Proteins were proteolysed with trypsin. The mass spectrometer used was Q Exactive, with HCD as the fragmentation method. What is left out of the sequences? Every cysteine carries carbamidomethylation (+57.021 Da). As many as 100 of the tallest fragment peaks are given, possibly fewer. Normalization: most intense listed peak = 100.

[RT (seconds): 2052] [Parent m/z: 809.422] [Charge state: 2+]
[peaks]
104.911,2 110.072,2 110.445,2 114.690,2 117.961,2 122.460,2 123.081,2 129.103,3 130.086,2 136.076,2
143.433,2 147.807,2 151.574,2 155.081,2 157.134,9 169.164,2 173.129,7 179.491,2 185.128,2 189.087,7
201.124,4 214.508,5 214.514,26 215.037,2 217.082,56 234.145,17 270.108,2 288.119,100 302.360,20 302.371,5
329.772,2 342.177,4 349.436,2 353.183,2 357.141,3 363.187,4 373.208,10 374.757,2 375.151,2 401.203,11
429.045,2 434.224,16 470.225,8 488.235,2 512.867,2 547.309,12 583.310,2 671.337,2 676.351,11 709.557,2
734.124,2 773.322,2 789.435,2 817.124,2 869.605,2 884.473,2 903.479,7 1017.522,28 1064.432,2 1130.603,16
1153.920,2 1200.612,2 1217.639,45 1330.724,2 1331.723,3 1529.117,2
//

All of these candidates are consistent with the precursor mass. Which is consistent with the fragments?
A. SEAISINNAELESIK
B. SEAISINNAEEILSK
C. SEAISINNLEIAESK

The answer is SEAISINNLEIAESK, option C. How many b and y ions match? 10 for A, 11 for B and 15 for C.

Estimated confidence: very strong
Ion assignments: 129.103 y1-H2O, 130.086 y1-NH3, 157.134 int(AI-CO), 173.129 int(IS-CO), 185.128 int(AI), 189.087 a2, 201.124 int(IS), 217.082 b2, 234.145 y2, 270.108 b3-H2O, 288.119 b3, 342.177 int(INN), 363.187 y3, 373.208 a4, 401.203 b4, 434.224 y4, 470.225 b5-H2O, 488.235 b5, 547.309 y5, 583.310 b6-H2O, 676.351 y6, 789.435 y7, 903.479 y8, 1017.522 y9, 1130.603 y10, 1200.612 y11-NH3, 1217.639 y11, 1330.724 y12, 1331.723 y12 isotope